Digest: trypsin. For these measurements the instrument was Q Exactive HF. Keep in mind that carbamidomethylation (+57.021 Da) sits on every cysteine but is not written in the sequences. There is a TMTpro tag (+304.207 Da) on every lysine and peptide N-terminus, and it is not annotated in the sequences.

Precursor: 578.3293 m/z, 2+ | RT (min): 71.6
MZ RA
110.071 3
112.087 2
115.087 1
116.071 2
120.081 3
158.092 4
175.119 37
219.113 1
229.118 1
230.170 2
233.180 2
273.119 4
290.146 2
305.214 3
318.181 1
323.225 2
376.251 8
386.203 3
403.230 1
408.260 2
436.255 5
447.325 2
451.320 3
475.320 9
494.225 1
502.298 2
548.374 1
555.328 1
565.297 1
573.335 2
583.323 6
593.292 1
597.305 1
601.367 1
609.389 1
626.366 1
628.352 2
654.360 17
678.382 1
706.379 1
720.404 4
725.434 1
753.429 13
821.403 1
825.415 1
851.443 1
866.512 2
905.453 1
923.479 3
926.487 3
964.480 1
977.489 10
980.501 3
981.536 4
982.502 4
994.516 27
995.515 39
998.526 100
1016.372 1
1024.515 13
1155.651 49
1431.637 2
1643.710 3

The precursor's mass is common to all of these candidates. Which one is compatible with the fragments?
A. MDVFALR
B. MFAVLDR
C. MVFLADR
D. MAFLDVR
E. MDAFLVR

Choice B, MFAVLDR.

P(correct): 99%
Peaks accounted for:
- Imm-R-NH3, 112.087
- Imm-F, 120.081
- y1-NH3+, 158.092
- y1+, 175.119
- y2-NH3+, 273.119
- y2+, 290.146
- cleaved tag, 305.214
- int FAV, 318.181
- y3-NH3+, 386.203
- y3+, 403.230
- a1+, 408.260
- b1+, 436.255
- y4+, 502.298
- a2+, 555.328
- y5+, 573.335
- b2+, 583.323
- a3+, 626.366
- b3+, 654.360
- y6+, 720.404
- a4+, 725.434
- b4+, 753.429
- b5+, 866.512
- b6+, 981.536
- precursor+, 1155.651